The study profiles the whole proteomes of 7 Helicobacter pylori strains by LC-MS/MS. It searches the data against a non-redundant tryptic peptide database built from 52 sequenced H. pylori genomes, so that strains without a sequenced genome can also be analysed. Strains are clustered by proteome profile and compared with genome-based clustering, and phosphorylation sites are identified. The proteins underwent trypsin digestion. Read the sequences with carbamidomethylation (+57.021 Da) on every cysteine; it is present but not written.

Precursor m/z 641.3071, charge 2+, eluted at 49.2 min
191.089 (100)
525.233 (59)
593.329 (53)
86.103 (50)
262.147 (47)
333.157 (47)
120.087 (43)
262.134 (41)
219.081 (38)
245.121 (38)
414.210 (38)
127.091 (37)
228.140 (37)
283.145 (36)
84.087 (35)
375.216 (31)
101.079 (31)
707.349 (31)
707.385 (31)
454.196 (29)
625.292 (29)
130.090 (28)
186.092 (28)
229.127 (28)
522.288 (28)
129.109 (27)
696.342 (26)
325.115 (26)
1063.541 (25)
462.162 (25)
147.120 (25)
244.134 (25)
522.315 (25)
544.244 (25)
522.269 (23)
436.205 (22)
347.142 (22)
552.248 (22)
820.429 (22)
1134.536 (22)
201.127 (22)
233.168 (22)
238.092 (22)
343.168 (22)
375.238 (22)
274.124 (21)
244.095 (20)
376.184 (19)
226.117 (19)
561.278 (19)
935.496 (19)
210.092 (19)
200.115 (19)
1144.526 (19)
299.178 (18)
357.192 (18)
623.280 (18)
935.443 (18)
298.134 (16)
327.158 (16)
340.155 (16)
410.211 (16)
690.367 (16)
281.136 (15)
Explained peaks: 262.134 [y2], 375.216 [y3], 522.288 [y4], 593.329 [y5], 707.385 [y6], 820.429 [y7], 935.496 [y8], 1063.541 [y9], 1134.536 [y10], 219.081 [b2], 347.142 [b3], 462.162 [b4], 130.090 [y1-NH3], 244.134 [y2-H2O], 245.121 [y2-NH3], 690.367 [y6-NH3], 625.292 [b6-CH4SO], 191.089 [a2], 333.157 [int(NAF)], 376.184 [int(FLD)]
Suggested sequence: M[+15.9949]AQDLNAFLDK, probability 99%
Formula: C55H88N14O19S | Calculated mass: 1280.6071 Da | Error: -5.8 ppm | Backbone bonds with an ion: 9 of 10 | From protein: Iron-sulfur cluster carrier protein (F7218_00515, A0A7K1NY86) | Protein positions: 359-369 | Neutral mass: 1280.600 Da | Order taken from the database: D10-K11